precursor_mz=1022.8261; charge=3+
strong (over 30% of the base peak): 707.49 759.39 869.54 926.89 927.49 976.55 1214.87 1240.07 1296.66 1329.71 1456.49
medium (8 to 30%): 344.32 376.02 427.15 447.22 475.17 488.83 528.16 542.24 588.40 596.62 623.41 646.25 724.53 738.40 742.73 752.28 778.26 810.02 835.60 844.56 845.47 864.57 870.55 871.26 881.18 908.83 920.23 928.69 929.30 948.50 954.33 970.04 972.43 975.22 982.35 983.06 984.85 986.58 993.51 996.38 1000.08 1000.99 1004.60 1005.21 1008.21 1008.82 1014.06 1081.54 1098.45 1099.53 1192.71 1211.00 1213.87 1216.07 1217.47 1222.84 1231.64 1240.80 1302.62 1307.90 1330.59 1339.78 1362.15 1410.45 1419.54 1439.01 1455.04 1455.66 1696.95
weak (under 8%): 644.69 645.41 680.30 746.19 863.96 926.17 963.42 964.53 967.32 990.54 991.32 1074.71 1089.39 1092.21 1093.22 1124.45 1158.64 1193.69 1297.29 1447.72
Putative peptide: [TMT6plex]-NMIGPEEVDDRLEEEVTEEC[Carbamidomethyl]SK[TMT6plex]
Confidence: 99%
Modified residues: a TMT 6/10/11-plex tag on the N-terminus, carbamidomethylation on C20 and a TMT 6/10/11-plex tag on K22 | Calculated mass: 3065.4575 Da | Bonds covered: 13 of 21 | Observed mass: 3065.456 Da | Residues whose order the peaks leave open: P5-E6, E7-D9, R11-E13, V16-E18, S21-K22
Annotated peaks: 1214.87 -> b9; 869.54 -> y12++; 926.89 -> y13++; 1240.07 -> y19++; 1296.66 -> y20++; 1329.71 -> b10; 752.28 -> y4; 1081.54 -> y7; 588.40 -> b3; 475.17 -> b2; 993.51 -> b15++; 929.30 -> b14++; 1222.84 -> b19++; 1362.15 -> y21++; 1339.78 -> y9; 447.22 -> a2; 623.41 -> y3; 864.57 -> b13++; 1098.45 -> y16++; 344.32 -> b1; 1330.59 -> b10 isotope; 1302.62 -> b20++; 645.41 -> b4

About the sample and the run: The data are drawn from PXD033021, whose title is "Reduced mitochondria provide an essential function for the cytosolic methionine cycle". The origin of the sample is Paratrimastix pyriformis. Experimental condition: material: cells; tmt channels: differential centrifugation subcellular fractions (LOPIT). Enzyme used for proteolysis: trypsin. The instrument was Orbitrap Fusion, and the fragmentation method was CID. Expect fragment mass errors of up to 0.5 m/z.